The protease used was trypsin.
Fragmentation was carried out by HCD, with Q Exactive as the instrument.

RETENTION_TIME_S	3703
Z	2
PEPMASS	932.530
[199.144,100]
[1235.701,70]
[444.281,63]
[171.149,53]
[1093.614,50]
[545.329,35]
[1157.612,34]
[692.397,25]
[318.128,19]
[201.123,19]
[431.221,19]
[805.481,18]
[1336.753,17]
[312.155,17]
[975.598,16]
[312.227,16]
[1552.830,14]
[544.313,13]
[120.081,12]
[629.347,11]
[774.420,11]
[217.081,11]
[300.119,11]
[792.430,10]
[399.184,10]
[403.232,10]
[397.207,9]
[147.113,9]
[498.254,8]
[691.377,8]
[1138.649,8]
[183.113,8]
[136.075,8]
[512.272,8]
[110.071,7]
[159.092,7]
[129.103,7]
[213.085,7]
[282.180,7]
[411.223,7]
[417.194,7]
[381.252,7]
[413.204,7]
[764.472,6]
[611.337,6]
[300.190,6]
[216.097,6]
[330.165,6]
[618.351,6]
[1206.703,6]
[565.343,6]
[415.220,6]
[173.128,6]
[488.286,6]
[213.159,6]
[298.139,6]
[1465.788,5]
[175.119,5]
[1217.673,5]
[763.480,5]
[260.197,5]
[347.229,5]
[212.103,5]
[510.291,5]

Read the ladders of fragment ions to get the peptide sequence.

The precursor m/z of 932.530 at charge 2+ translates to a neutral mass of 1863.045 Da.

y series, reading in from the C-terminus, initial value water plus a proton (19.018):
y1 147.113: +128.095 = K
y2 260.197: +113.084 = L/I
y3 347.229: +87.032 = S
y4 444.281: +97.052 = P
y5 545.329: +101.048 = T
y6 692.397: +147.068 = F
y7 805.481: +113.084 = L/I
y ion 1138.649: +333.168 = a gap of unknown composition
y ion 1235.701: +97.052 = P
y ion 1336.753: +101.052 = T
y ion 1465.788: +129.035 = E
y ion 1552.830: +87.042 = S
Difference between MH+ and the last y ion: 311.22 = a gap of unknown composition

Here is the b series, read from the N-terminus and starting from a proton (1.007):
b2 199.144: +198.137 = a gap consistent with V + V
b3 312.227: +113.083 = L/I
b ion 629.347: +317.120 = perhaps M + W (order unknown)

Result: [198.137 Da]LSETP[333.168 Da]LFTPSLK, incomplete where a mass is shown. Read L as L or I.

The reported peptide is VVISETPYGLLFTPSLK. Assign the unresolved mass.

VV accounts for the 198.137 gap (calc. 198.137).
YGL accounts for the 333.168 gap (calc. 333.169).
Whole peptide: calculated 1863.039 Da, measured 1863.045.

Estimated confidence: 99%
Annotated peaks: 199.144 is b2; 1235.701 is y11; 444.281 is y4; 171.149 is a2; 545.329 is y5; 692.397 is y6; 318.128 is internal SET; 201.123 is internal IS; 805.481 is y7; 1336.753 is y12; 312.155 is internal ISE-H2O; 312.227 is b3; 1552.830 is y14; 544.313 is internal PYGLL; 120.081 is imm(F); 629.347 is b6; 217.081 is internal SE; 300.119 is internal SET-H2O; 147.113 is y1; 691.377 is internal PYGLLF; 1138.649 is y10; 183.113 is internal IS-H2O; 136.075 is imm(Y); 129.103 is y1-H2O; 282.180 is internal VIS-H2O; 381.252 is b4-H2O; 611.337 is b6-H2O; 300.190 is internal VIS; 330.165 is internal ISE; 618.351 is y11 2+; 173.128 is internal IS-CO; 213.159 is internal VI; 1465.788 is y13; 260.197 is y2; 347.229 is y3; 510.291 is b5-H2O